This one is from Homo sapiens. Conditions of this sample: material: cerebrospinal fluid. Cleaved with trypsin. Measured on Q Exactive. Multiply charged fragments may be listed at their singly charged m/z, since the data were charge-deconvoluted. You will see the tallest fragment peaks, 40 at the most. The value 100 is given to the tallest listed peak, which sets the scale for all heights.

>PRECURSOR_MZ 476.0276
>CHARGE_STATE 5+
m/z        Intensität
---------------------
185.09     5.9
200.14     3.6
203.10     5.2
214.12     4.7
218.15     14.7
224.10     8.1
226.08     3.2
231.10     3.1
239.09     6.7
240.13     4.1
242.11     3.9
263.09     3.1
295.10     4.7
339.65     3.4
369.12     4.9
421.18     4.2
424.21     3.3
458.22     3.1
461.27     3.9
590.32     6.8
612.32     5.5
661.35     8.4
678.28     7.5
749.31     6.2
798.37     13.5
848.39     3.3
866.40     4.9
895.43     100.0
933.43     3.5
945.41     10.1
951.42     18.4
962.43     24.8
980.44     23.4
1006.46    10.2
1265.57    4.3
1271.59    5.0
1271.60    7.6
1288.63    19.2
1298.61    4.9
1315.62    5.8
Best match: EKVHENENIGTTEPGEHQEAK
Probability correct: 90%
Theoretical neutral mass: 2375.0989 Da | Matched intensity: 62% | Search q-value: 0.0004 | Species: Homo sapiens | Order taken from the database: E1-E7, I9-E13, G15-E16, H17-E19, A20-K21
Marked peaks:
185.09: int(TT-H2O)
200.14: y2-H2O
203.10: int(TT)
218.15: y2
231.10: int(TE)
240.13: b2-H2O
421.18: int(PGEH)
458.22: y4-NH3
612.32: y5
678.28: int(PGEHQE)
798.37: y7
848.39: b7-H2O
866.40: b7
895.43: y8
962.43: b8-H2O
980.44: b8
1006.46: y9-H2O
1265.57: y12-H2O